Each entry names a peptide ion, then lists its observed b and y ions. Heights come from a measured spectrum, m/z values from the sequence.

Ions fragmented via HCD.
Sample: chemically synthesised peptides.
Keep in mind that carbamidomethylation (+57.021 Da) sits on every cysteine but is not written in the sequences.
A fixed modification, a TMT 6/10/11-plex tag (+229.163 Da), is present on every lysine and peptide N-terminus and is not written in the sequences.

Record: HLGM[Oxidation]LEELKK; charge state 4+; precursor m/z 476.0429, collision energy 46
- 684.37 | 4 <b4>
- 609.40 | 4 <y6^2>
- 552.86 | 10 <y5^2>
- 537.33 | 38 <b3>
- 488.33 | 13 <y4^2>
- 480.31 | 11 <b2>
- 423.81 | 8 <y3^2>
- 376.28 | 21 <y1>
- 367.23 | 100 <b1>
- 342.69 | 7 <b4^2>
- 269.17 | 34 <b3^2>
- 240.66 | 9 <b2^2>
- 184.12 | 10 <b1^2>

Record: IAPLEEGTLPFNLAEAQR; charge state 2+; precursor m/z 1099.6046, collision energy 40
- 1855.95 | 14 <y17>
- 1784.92 | 32 <y16>
- 1687.86 | 5 <y15>
- 1574.78 | 9 <y14>
- 1511.83 | 1 <b12>
- 1445.74 | 18 <y13>
- 1316.70 | 27 <y12>
- 1259.67 | 5 <y11>
- 1158.63 | 9 <y10>
- 1153.67 | 12 <b9>
- 1045.54 | 44 <y9>
- 1040.58 | 16 <b8>
- 948.49 | 3 <y8>
- 939.53 | 7 <b7>
- 882.51 | 8 <b6>
- 801.42 | 6 <y7>
- 753.47 | 15 <b5>
- 687.38 | 9 <y6>
- 624.43 | 10 <b4>
- 574.29 | 7 <y5>
- 511.34 | 6 <b3>
- 503.26 | 5 <y4>
- 414.29 | 70 <b2>
- 374.21 | 26 <y3>
- 343.25 | 100 <b1>
- 303.18 | 5 <y2>
- 175.12 | 22 <y1>

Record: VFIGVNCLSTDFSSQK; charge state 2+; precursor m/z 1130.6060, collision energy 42
- 1128.57 | 5 <y8>
- 1041.54 | 4 <y7>
- 1019.55 | 5 <b7>
- 940.49 | 7 <y6>
- 859.52 | 12 <b6>
- 825.47 | 21 <y5>
- 745.48 | 12 <b5>
- 678.40 | 16 <y4>
- 646.41 | 45 <b4>
- 591.37 | 19 <y3>
- 589.39 | 29 <b3>
- 504.33 | 13 <y2>
- 476.31 | 87 <b2>
- 376.28 | 40 <y1>
- 329.24 | 100 <b1>

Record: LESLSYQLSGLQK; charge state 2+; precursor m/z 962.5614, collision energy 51
- 1050.57 | 3 <b7>
- 922.51 | 3 <b6>
- 761.47 | 2 <y5>
- 759.45 | 26 <b5>
- 674.44 | 3 <y4>
- 672.41 | 27 <b4>
- 617.42 | 2 <y3>
- 559.33 | 76 <b3>
- 504.33 | 8 <y2>
- 472.30 | 100 <b2>
- 376.28 | 23 <y1>
- 343.25 | 67 <b1>

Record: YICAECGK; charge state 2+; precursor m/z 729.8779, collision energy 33
- 1083.48 | 10 <b7>
- 1066.52 | 54 <y7>
- 1026.46 | 11 <b6>
- 953.44 | 78 <y6>
- 866.43 | 34 <b5>
- 793.41 | 42 <y5>
- 737.39 | 25 <b4>
- 722.37 | 38 <y4>
- 666.35 | 45 <b3>
- 593.33 | 63 <y3>
- 506.32 | 69 <b2>
- 433.30 | 34 <y2>
- 393.23 | 100 <b1>
- 376.28 | 42 <y1>

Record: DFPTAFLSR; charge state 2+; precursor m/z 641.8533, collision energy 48
- 938.51 | 18 <y8>
- 908.47 | 5 <b6>
- 791.44 | 10 <y7>
- 761.40 | 26 <b5>
- 694.39 | 4 <y6>
- 690.37 | 26 <b4>
- 593.34 | 6 <y5>
- 589.32 | 7 <b3>
- 522.30 | 6 <y4>
- 492.27 | 51 <b2>
- 375.24 | 6 <y3>
- 345.20 | 100 <b1>
- 262.15 | 12 <y2>
- 175.12 | 50 <y1>

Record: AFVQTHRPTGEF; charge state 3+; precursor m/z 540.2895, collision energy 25
- 944.46 | 12 <y8>
- 843.41 | 13 <y7>
- 776.45 | 9 <b5>
- 727.39 | 100 <b11^2>
- 706.35 | 15 <y6>
- 675.40 | 12 <b4>
- 662.87 | 15 <b10^2>
- 634.36 | 9 <b9^2>
- 550.25 | 11 <y5>
- 547.34 | 21 <b3>
- 536.76 | 3 <y9^2>
- 535.31 | 41 <b7^2>
- 472.73 | 8 <y8^2>
- 457.26 | 5 <b6^2>
- 448.28 | 13 <b2>
- 422.21 | 13 <y7^2>
- 166.09 | 37 <y1>

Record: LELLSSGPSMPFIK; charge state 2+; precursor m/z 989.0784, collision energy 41
- 1488.80 | 1 <b12>
- 1392.78 | 1 <y11>
- 1279.69 | 4 <y10>
- 1244.68 | 5 <b10>
- 1192.66 | 3 <y9>
- 1113.64 | 13 <b9>
- 1105.63 | 5 <y8>
- 1048.61 | 6 <y7>
- 1026.60 | 1 <b8>
- 951.55 | 2 <y6>
- 929.55 | 15 <b7>
- 872.53 | 11 <b6>
- 864.52 | 7 <y5>
- 785.50 | 21 <b5>
- 733.48 | 65 <y4>
- 698.46 | 38 <b4>
- 636.43 | 6 <y3>
- 585.38 | 62 <b3>
- 489.36 | 22 <y2>
- 472.30 | 100 <b2>
- 376.28 | 50 <y1>
- 343.25 | 32 <b1>

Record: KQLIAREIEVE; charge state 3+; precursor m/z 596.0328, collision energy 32
- 1199.66 | 14 <y10>
- 1071.60 | 8 <y9>
- 958.52 | 19 <y8>
- 845.44 | 17 <y7>
- 820.02 | 28 <b10^2>
- 770.48 | 100 <b9^2>
- 705.96 | 14 <b8^2>
- 649.42 | 14 <b7^2>
- 587.43 | 6 <b1>
- 584.90 | 6 <b6^2>
- 506.85 | 17 <b5^2>
- 471.33 | 39 <b4^2>
- 414.79 | 44 <b3^2>
- 358.25 | 44 <b2^2>
- 294.22 | 36 <b1^2>
- 247.13 | 36 <y2>
- 148.06 | 83 <y1>